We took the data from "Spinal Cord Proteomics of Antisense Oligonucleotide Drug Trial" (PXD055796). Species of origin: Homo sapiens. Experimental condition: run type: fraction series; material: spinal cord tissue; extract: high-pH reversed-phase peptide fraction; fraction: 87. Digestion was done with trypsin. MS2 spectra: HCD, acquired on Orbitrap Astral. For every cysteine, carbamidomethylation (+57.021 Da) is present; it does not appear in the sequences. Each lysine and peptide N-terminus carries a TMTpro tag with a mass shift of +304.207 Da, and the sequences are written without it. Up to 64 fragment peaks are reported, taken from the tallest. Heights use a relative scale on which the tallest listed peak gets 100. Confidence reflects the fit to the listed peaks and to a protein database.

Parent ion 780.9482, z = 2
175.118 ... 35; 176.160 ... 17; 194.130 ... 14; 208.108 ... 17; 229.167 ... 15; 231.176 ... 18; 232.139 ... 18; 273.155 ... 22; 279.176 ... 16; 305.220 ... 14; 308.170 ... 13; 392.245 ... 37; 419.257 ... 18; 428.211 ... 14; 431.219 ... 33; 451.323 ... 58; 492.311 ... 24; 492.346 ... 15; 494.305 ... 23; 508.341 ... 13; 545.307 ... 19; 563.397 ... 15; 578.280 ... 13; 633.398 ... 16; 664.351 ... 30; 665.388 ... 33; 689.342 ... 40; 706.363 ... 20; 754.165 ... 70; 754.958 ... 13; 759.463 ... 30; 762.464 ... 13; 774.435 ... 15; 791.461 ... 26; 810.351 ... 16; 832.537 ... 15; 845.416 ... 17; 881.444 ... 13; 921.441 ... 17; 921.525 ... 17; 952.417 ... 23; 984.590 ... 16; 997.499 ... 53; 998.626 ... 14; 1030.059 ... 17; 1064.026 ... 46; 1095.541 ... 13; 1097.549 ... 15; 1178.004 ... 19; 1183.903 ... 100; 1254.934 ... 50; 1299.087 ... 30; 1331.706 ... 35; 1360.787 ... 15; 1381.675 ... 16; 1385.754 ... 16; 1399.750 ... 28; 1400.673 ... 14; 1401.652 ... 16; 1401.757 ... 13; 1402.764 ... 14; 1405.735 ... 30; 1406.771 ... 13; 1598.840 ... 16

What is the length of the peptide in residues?
It contains 9 residues.

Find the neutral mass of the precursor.
(m/z − 1.00728) × 2 = 1559.882 Da.

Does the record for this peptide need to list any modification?
Nope.

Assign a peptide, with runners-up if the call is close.
1. SQADGSFLK - 95%

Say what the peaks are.
451.323 -> y1; 392.245 -> b1; 706.363 -> b4; 997.499 -> b7; 419.257 -> y5-H2O^2; 689.342 -> b4-NH3; 492.311 -> a2

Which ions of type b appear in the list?
b1, b4 and b7.

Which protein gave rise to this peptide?
Utrophin (UTRN, P46939), residues 2047 to 2055.

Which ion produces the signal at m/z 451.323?
That peak, m/z 451.323, is y1: the last residue (K), charge 1+.

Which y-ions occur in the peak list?
y1.